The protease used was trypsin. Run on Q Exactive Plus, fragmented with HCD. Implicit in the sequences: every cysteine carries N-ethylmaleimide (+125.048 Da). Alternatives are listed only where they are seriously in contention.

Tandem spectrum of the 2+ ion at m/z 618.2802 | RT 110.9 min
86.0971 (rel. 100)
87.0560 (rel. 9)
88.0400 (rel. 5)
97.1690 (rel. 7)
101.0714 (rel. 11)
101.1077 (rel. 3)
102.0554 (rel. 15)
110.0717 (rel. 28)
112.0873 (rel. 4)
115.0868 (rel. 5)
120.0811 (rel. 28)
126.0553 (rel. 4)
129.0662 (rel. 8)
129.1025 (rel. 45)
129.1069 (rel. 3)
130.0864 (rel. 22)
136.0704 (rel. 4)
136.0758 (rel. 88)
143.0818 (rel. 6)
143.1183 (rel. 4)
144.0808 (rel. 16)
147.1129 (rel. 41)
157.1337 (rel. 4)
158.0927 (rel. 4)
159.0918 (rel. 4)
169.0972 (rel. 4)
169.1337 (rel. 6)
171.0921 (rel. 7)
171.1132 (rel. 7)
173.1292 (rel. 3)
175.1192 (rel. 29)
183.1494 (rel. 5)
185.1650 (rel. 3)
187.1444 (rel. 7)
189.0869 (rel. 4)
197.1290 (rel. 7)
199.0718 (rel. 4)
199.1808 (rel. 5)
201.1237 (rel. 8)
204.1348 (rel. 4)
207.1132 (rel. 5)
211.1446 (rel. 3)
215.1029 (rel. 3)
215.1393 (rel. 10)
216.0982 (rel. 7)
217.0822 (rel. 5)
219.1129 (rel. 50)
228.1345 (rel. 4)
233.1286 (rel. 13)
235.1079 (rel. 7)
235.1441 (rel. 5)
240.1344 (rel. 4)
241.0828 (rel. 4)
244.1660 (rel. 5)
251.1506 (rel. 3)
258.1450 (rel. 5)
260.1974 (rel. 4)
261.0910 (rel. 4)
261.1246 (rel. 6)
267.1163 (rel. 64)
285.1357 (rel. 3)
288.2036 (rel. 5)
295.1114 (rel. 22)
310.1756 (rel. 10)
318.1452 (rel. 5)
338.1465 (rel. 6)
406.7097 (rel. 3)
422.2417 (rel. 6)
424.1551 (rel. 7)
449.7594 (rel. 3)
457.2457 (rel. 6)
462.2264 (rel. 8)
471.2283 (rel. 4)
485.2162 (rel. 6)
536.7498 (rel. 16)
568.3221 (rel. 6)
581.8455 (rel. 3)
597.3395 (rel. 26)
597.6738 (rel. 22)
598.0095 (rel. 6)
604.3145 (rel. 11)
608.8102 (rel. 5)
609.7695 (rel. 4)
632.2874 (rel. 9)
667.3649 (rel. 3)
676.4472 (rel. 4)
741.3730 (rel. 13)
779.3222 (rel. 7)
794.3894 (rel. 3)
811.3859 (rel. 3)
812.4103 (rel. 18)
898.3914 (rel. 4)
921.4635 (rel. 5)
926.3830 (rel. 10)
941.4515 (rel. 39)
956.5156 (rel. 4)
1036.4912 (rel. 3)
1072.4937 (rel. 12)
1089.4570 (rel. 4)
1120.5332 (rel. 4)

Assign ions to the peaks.
y(1) (147.11) | y(2) (310.18) | y(3) (457.25) | y(4) (604.31) | y(5) (741.37) | y(6) (812.41) | y(6) 2+ (406.71) | y(7) (941.45) | y(7) 2+ (471.23) | y(8) (1072.49) | y(8) 2+ (536.75) | b(2) (295.11) | b(3) (424.16) | b(6) (779.32) | b(7) (926.38) | b(8) (1089.46) | y(1)-H2O (129.10) | y(1)-NH3 (130.09) | y(7)-H2O 2+ (462.23) | a(2) (267.12) | a(7) (898.39) | parent-NH3 2+ (609.77) | int(ME) (261.09) | int(HF) (285.14) | int(EAH) (338.15) | int(EAHF) (485.22) | imm. K (101.11) | imm. E (102.06) | imm. H (110.07) | imm. F (120.08) | imm. Y (136.08)

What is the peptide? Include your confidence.
* YMEAHFFYK, probability 0.99

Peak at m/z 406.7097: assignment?
Assignment for m/z 406.7097: y(6) 2+, i.e. the last 6 residues (AHFFYK), charge 2+.